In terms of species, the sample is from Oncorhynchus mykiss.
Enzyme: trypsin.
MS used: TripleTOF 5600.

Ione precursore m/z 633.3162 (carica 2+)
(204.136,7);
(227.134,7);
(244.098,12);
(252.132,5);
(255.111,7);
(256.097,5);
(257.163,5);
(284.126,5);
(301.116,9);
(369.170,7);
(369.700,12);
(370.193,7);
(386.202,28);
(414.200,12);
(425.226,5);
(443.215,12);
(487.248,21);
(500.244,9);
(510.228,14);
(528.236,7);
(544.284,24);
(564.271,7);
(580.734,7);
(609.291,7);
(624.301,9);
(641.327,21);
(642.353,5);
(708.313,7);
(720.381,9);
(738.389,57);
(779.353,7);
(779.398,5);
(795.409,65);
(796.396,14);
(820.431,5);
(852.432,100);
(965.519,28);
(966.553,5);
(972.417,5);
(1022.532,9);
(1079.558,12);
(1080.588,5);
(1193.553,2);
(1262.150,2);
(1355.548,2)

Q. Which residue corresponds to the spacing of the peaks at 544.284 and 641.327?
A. The spacing of 97.043 matches proline (P), whose residue mass is 97.053.

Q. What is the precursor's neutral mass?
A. 1264.618 Da = 2 × (m/z − 1.00728).

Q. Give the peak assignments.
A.
- y6, 544.284
- y7 +P, 641.327
- y8 +P, 738.389
- y8^2, 369.700
- y9 +G, 795.409
- y10 +G, 852.432
- y11 +L, 965.519
- y12 +G, 1022.532
- y13 +G, 1079.558
- b4, 301.116
- b5 +L, 414.200
- b7 +GG, 528.236
- b10 +PPG, 779.353
- y8-18, 720.381
- b7-18, 510.228
- a5, 386.202
- a7, 500.244
- p-18^2, 624.301
- internal GPP, 252.132

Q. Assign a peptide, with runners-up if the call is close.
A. GEGGLGGPPGPTGGR
How sure: 0.99

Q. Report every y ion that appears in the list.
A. y6, y7, y8, y9, y10, y11, y12 and y13.